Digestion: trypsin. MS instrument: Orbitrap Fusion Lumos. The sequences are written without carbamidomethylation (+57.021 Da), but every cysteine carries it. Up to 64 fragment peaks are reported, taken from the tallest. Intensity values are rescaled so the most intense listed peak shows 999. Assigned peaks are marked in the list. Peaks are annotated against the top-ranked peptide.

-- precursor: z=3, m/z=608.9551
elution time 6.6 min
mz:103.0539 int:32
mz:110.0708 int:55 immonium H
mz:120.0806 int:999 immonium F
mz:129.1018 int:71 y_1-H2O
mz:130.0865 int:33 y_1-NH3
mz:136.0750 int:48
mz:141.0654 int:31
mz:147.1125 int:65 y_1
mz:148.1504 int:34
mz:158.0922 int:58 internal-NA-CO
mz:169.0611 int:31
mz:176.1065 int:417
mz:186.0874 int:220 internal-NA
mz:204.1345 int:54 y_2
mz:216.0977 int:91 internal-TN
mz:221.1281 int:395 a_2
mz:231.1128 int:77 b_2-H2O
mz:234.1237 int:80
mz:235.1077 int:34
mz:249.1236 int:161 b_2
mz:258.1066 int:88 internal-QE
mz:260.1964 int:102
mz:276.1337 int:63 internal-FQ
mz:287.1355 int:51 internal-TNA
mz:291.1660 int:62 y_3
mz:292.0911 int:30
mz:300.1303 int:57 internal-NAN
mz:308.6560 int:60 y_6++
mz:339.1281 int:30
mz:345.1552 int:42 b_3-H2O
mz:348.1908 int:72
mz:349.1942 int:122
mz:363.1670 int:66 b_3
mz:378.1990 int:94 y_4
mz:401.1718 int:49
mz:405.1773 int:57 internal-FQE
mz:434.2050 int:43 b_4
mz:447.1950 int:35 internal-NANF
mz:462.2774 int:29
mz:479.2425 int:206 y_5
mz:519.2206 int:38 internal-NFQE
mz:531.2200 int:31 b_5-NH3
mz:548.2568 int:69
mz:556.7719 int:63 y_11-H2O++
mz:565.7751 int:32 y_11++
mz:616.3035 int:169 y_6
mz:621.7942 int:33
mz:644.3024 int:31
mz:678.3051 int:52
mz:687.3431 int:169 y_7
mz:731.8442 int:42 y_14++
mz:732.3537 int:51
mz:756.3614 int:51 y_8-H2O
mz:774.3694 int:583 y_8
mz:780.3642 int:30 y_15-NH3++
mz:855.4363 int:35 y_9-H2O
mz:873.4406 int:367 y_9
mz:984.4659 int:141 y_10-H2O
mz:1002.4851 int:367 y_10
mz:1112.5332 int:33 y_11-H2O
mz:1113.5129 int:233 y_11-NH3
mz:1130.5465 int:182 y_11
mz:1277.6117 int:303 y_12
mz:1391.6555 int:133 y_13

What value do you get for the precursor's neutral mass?
1823.843 Da, obtained as 3 × (m/z − 1.00728).

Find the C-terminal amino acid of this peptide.
That is lysine (K).

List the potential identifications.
{"FTNANFQEVSAHTSSGK": "99%"}

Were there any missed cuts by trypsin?
Zero missed sites.